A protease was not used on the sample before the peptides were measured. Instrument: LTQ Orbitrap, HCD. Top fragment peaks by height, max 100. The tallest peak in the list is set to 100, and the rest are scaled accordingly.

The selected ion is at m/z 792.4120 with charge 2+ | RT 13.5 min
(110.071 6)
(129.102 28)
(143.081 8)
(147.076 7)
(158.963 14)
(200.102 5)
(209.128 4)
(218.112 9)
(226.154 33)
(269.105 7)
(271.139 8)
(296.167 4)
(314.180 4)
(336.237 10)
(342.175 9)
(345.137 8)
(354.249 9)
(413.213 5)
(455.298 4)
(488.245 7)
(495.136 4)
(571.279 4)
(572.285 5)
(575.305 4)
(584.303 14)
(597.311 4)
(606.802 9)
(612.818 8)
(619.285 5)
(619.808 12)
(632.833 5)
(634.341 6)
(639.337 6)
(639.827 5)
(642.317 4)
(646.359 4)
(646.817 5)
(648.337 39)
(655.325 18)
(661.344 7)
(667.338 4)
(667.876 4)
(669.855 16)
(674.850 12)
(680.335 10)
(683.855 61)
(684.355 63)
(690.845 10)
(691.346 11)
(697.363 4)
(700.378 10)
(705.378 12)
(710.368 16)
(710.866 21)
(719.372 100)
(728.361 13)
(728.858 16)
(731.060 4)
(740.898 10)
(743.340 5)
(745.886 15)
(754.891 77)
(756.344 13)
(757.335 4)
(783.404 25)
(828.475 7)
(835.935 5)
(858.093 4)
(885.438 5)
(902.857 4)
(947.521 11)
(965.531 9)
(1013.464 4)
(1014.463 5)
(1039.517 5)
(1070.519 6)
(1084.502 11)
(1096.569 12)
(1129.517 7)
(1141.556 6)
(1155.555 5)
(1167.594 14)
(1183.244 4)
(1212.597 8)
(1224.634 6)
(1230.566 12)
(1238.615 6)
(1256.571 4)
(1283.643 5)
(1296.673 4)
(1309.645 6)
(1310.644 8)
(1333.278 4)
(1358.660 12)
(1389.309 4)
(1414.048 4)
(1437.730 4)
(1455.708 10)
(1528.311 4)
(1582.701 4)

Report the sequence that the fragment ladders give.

For precursor m/z 792.4120 and charge 2+: neutral mass 1582.809 Da.

y series, C-terminal end first, starting from the mass of water plus a proton (19.018):
y 147.076: +128.058 = maybe Q, or A + G; order not shown
y 218.112: +71.036 = A
y 488.245: +270.133 = maybe N + R; order not shown
y 619.285: +131.040 = M
y 756.344: +137.059 = H
y 1129.517: +373.173 = residues left unassigned
y 1230.566: +101.049 = T
y 1358.660: +128.094 = K
y 1455.708: +97.048 = P
MH+ - last y ion: 128.11 = K

b ions, from the N-terminus, starting at a proton (1.007):
b2 226.154: +225.147 = maybe K + P; order not shown
b3 354.249: +128.095 = K
b4 455.298: +101.049 = T
b6 700.378: +245.080 = maybe M + N; order not shown
b7 828.475: +128.097 = K
b8 965.531: +137.056 = H
b9 1096.569: +131.038 = M
b 1224.634: +128.065 = maybe Q, or A + G; order not shown
b 1437.730: +213.096 = maybe N + V; order not shown
From the last b ion up to MH+ less water: 128.08 = maybe K, or Q, or A + G; order not shown

Joining the ladders at b 1224.634 and y 218.112: 142.08 = perhaps A + A

The steps fix KPKT[gap 245.080]KHM[gap 128.065][gap 142.08]A[gap 128.058], where a mass stands for residues that they leave open.

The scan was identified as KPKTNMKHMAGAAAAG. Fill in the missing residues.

NM accounts for the 245.080 gap (calc. 245.083).
AG accounts for the 128.065 gap (calc. 128.059).
AA accounts for the 142.08 gap (calc. 142.074).
AG accounts for the 128.058 gap (calc. 128.059).
Whole peptide: calculated 1582.807 Da, measured 1582.809.

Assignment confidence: 99%
Annotated peaks:
m/z 110.071: imm(H)
m/z 143.081: internal AA
m/z 147.076: y2+
m/z 200.102: y3-H2O+
m/z 209.128: b2-NH3+
m/z 218.112: y3+
m/z 226.154: b2+
m/z 269.105: internal HM
m/z 271.139: y4-H2O+
m/z 336.237: b3-H2O+
m/z 354.249: b3+
m/z 455.298: b4+
m/z 488.245: y7+
m/z 572.285: internal PKTNM
m/z 575.305: b10-H2O++
m/z 584.303: b10++
m/z 612.818: b11++
m/z 619.285: y8+
m/z 639.337: b12-H2O++
m/z 639.827: b12-NH3++
m/z 648.337: b12++
m/z 674.850: b13-H2O++
m/z 683.855: b13++
m/z 684.355: b13++ isotope
m/z 700.378: b6+
m/z 710.368: b14-H2O++
m/z 710.866: b14-NH3++
m/z 719.372: b14++
m/z 728.361: y15++
m/z 728.858: y15++ isotope
m/z 745.886: b15-H2O++
m/z 754.891: b15++
m/z 756.344: y9+
m/z 757.335: y9+ isotope
m/z 783.404: parent-H2O++
m/z 828.475: b7+
m/z 947.521: b8-H2O+
m/z 965.531: b8+
m/z 1096.569: b9+
m/z 1129.517: y12+
m/z 1224.634: b11+
m/z 1230.566: y13+
m/z 1358.660: y14+
m/z 1437.730: b14+
m/z 1455.708: y15+